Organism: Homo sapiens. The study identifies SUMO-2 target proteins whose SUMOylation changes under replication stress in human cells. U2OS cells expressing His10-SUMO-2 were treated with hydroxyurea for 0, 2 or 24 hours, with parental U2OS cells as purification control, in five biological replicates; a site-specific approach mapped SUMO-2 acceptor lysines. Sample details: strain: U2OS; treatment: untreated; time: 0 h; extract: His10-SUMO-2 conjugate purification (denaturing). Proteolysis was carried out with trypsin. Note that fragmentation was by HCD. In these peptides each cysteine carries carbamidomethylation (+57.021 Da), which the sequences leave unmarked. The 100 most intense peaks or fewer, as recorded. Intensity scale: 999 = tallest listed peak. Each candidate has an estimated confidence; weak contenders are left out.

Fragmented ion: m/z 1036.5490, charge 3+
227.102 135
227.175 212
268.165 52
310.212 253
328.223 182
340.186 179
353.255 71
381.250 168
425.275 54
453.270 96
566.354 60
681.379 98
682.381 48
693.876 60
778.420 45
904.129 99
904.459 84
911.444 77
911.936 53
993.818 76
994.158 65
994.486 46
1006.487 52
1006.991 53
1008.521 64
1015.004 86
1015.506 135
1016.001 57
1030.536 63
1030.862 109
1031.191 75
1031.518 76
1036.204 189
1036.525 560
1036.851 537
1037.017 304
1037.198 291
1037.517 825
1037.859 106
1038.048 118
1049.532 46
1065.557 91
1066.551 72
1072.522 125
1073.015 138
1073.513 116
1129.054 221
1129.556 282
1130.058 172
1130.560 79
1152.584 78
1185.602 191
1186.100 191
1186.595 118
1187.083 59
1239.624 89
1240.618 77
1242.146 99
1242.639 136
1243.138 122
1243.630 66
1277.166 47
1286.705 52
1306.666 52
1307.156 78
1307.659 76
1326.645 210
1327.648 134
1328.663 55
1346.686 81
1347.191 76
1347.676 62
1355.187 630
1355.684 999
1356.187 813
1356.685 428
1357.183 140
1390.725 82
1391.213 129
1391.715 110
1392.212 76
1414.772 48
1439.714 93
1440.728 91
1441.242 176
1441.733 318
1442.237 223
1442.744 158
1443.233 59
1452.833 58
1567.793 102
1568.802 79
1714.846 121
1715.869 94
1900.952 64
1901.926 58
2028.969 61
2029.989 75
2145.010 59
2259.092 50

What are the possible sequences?
LLTAPELILDQWFQLSSSGPNSRLYMK, probability 0.99

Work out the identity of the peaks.
y23^2 13C at 1355.684; y23^2 13C2 at 1356.187; y23^2 at 1355.187; y23^2 13C3 at 1356.685; y25^2 13C at 1441.733; y19^2 13C at 1129.556; b3-H2O at 310.212; y25^2 13C2 at 1442.237; y19^2 at 1129.054; b2 at 227.175; y12 at 1326.645; y20^2 13C at 1186.100; y20^2 at 1185.602; b3 at 328.223; PEL internal at 340.186; y25^2 at 1441.242; y19^2 13C2 at 1130.058; b4-H2O at 381.250; y25^2 13C3 at 1442.744; y18^2 13C at 1073.015; y21^2 13C at 1242.639; PE internal at 227.102; y17^2 13C at 1015.506; y12 13C at 1327.648; y18^2 at 1072.522; y21^2 13C2 at 1243.138; y15 at 1714.846; y20^2 13C2 at 1186.595; y18^2 13C2 at 1073.513; precursor-H2O^3 13C at 1030.862; y14 at 1567.793; y21^2 at 1242.146; PELILD internal at 681.379; PELI internal at 453.270; y13 at 1439.714; y13 13C at 1440.728; y9 at 1065.557; y11 at 1239.624; y17^2 at 1015.004; y24^2 at 1390.725; y23-NH3^2 at 1346.686; y19^2 13C3 at 1130.560; y14 13C at 1568.802; y22^2 13C at 1307.156; y10 at 1152.584; y11 13C at 1240.618; y23-NH3^2 13C at 1347.191; precursor-H2O^3 13C3 at 1031.518; y22^2 13C2 at 1307.659; precursor-H2O^3 13C2 at 1031.191; y17 13C at 2029.989; y9 13C at 1066.551; y21^2 13C3 at 1243.630; y8 at 1008.521; y16 at 1900.952; precursor-H2O^3 at 1030.536; y17 at 2028.969; PELIL internal at 566.354; y17^2 13C2 at 1016.001; y12 13C2 at 1328.663; y17-NH3^2 13C at 1006.991; y17-NH3^2 at 1006.487; y22^2 at 1306.666; PELILD internal 13C at 682.381

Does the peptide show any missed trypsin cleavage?
Uncut after R23; total 1.

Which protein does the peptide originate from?
Extended synaptotagmin-1 (ESYT1, Q9BSJ8), residues 564 to 590.

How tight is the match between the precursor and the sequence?
That is an error of +2.9 ppm, since the calculated m/z is 1036.5460.

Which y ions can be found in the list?
y8, y9, y10, y11, y12, y13, y14, y15, y16, y17, y18, y19, y20, y21, y22, y23, y24 and y25.